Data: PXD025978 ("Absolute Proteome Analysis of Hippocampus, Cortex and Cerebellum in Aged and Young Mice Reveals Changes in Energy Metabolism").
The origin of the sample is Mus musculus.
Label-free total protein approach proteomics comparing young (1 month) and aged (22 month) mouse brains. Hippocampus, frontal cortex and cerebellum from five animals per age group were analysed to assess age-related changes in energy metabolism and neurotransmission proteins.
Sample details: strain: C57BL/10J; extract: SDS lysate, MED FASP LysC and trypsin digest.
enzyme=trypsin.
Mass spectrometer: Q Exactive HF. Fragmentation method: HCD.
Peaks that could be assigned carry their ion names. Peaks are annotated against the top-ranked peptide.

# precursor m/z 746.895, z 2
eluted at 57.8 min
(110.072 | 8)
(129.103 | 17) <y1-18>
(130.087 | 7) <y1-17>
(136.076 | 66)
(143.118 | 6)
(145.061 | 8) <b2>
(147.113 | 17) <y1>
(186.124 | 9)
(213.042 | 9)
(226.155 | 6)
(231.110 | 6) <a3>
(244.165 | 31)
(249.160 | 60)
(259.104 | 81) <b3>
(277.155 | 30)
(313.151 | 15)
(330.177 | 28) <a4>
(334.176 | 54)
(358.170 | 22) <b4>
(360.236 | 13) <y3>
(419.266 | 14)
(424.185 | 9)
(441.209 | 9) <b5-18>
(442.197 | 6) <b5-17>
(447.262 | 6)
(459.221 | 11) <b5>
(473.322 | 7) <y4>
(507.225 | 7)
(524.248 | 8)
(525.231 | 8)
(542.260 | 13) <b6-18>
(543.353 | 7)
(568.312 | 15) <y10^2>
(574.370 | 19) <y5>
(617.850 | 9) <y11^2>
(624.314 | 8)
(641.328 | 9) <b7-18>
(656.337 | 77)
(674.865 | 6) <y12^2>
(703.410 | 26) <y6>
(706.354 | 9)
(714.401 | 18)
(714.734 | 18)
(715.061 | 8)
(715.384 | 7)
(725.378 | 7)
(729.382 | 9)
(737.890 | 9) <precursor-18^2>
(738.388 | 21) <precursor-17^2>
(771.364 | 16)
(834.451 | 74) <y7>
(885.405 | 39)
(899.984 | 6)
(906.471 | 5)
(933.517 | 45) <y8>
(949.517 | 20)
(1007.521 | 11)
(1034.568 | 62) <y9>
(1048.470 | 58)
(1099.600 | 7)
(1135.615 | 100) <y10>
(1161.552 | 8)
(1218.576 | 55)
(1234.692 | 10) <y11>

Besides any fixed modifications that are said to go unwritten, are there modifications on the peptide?
None to report.

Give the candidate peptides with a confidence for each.
SGNVTTVMETIGRK, probability 99%
Apparently also in the isolation window: YLGLYNDPNSNPK (2+), giving 244.165 is y2, 277.155 is b2, 334.176 is b3, 447.262 is b4, 656.337 is y6, 771.364 is y7, 885.405 is y8, 1048.470 is y9, 1161.552 is y10, 1218.576 is y11